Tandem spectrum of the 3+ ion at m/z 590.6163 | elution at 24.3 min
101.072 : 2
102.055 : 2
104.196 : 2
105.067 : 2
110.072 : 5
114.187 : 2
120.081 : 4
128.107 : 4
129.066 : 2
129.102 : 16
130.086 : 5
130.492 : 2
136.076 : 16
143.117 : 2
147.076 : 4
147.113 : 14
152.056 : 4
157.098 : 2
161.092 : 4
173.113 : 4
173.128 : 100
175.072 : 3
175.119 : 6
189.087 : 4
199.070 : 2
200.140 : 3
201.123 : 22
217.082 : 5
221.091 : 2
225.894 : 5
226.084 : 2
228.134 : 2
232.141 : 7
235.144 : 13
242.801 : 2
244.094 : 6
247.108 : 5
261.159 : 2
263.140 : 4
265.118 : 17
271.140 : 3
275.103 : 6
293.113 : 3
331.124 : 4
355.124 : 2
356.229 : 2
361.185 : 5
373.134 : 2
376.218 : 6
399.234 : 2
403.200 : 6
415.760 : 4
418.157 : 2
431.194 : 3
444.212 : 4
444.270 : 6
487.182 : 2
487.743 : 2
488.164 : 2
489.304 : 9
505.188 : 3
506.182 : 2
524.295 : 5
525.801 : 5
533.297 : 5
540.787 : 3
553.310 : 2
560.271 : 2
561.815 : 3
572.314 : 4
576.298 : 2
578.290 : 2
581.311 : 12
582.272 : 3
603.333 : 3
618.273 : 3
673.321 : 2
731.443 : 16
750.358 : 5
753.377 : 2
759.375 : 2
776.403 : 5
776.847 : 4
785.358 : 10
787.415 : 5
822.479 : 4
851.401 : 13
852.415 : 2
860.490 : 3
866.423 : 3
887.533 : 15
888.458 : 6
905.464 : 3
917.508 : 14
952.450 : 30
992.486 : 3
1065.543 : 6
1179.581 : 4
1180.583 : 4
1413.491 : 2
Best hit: SISSSENITTM(ox)K(gg)EGR (confidence 0.99)
Theoretical neutral mass: 1768.8261 Da; Explained intensity: 38%; Backbone bonds with an ion: 9 of 14; Neutral mass: 1768.827 Da
Labelled peaks:
ion	m/z
a2	173.13
y7	952.45
b2	201.12
y6	851.40
y13^2	785.36
y2	232.14
y7-CH4SO	888.46
y8	1065.54
y1	175.12
y3	361.19
y5	750.36
internal-SEN	331.12
y9 13C	1180.58
y9	1179.58
b5-H2O	444.21
y13-NH3^2	776.85
internal-SSEN	418.16
E immonium	102.06

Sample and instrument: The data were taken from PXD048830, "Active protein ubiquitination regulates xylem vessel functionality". organism=Arabidopsis thaliana. Urea lysis, filter-aided trypsin digestion, K-ε-GG immunoaffinity enrichment of ubiquitinated peptides, label-free; EASY-nLC 1200 C18 115 min gradient, Q Exactive Plus, data-dependent TOP15. The sample: material: seedling; treatment: dexamethasone (DEX); dose: 10 uM; time: 6 h; medium: Murashige and Skoog medium; extract: ubiquitin remnant (K-ε-GG) peptide immunoprecipitation. The peptides result from digestion with trypsin. Fragmentation: HCD; instrument: Q Exactive Plus.